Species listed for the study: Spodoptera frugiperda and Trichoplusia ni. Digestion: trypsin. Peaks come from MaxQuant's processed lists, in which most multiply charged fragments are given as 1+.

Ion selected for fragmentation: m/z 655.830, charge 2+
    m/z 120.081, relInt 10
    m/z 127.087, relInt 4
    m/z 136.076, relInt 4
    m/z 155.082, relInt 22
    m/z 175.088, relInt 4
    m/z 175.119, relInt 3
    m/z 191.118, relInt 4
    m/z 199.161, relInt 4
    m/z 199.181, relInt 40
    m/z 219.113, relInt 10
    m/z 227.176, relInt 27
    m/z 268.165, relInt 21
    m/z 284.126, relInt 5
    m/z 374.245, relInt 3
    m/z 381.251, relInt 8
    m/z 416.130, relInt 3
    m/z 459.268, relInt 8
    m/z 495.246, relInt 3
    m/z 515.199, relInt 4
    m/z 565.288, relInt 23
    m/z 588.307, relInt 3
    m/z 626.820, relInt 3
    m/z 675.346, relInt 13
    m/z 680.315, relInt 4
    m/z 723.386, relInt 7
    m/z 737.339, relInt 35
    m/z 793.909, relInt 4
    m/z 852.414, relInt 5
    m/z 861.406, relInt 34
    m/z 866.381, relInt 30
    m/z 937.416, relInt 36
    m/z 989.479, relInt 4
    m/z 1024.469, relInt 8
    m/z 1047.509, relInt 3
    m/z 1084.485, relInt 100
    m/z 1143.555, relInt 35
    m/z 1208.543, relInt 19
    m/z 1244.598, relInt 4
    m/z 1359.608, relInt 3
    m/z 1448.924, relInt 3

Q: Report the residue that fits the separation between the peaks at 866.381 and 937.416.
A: It works out to 71.035, which fits alanine (A) (residue mass 71.037).

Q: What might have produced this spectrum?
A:
1) IIFAEGN(deam)FWGR | 0.99

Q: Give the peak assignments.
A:
120.081	immonium F
175.119	y1
191.118	int(FA-CO)
199.181	a2
219.113	int(FA)
227.176	b2
374.245	b3
565.288	y4
680.315	y5
737.339	y6
866.381	y7
937.416	y8
1084.485	y9

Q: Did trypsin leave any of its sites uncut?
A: There are none.